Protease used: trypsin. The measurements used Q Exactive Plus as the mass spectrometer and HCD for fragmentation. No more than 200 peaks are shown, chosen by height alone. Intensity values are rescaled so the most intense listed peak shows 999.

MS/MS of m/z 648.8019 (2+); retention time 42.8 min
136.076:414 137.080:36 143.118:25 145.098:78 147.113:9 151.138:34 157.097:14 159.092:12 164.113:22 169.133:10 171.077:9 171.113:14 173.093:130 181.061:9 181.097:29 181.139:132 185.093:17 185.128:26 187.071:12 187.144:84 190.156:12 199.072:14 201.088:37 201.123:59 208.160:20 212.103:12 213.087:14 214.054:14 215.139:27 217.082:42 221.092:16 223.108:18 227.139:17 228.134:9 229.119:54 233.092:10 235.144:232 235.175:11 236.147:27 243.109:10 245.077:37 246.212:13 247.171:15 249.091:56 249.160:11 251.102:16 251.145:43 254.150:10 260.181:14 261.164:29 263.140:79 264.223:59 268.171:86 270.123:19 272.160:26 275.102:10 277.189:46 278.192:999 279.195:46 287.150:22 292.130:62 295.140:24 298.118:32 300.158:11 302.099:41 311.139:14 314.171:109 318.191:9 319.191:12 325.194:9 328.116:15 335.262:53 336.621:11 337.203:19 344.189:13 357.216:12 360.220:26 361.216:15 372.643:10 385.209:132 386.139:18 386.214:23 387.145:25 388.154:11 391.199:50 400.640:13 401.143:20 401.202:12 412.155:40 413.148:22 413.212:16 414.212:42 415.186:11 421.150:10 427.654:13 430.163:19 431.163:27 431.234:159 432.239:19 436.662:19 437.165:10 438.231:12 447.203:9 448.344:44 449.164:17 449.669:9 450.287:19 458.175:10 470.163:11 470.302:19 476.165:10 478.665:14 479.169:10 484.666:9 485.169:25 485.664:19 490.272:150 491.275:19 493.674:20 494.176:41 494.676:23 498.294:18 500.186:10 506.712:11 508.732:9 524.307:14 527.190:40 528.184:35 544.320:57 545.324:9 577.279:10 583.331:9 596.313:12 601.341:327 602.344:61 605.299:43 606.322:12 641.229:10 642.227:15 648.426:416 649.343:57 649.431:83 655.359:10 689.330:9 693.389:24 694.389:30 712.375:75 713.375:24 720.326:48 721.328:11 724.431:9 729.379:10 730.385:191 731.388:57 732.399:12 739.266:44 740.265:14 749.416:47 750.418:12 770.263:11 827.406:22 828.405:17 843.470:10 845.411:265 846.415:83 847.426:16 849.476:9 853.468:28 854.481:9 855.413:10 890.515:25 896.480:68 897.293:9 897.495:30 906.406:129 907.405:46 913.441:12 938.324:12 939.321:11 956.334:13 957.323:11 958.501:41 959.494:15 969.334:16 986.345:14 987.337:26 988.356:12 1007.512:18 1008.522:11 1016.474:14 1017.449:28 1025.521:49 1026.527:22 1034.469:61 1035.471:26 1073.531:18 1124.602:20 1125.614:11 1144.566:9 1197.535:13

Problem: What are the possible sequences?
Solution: VYQWDDPDPR[Label:13C(6)]
Est. probability: 99%

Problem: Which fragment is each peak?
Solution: {"136.076": "immonium Y", "137.080": "immonium Y isotope", "159.092": "immonium W", "164.113": "y1-NH3", "181.139": "y1", "235.144": "a2", "236.147": "a2 isotope", "260.181": "y2-H2O", "261.164": "y2-NH3", "263.140": "b2", "278.192": "y2", "279.195": "y2 isotope", "328.116": "DDP internal", "391.199": "b3", "490.272": "y4", "491.275": "y4 isotope", "508.732": "y8-H2O++", "577.279": "b4", "605.299": "y5", "720.326": "y6", "721.328": "y6 isotope", "906.406": "y7", "907.405": "y7 isotope", "1034.469": "y8", "1035.471": "y8 isotope", "1197.535": "y9"}

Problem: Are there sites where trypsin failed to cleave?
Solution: Count: 0.

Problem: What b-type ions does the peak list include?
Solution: b2, b3 and b4.

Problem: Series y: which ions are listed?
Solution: y1, y2, y4, y5, y6, y7, y8 and y9.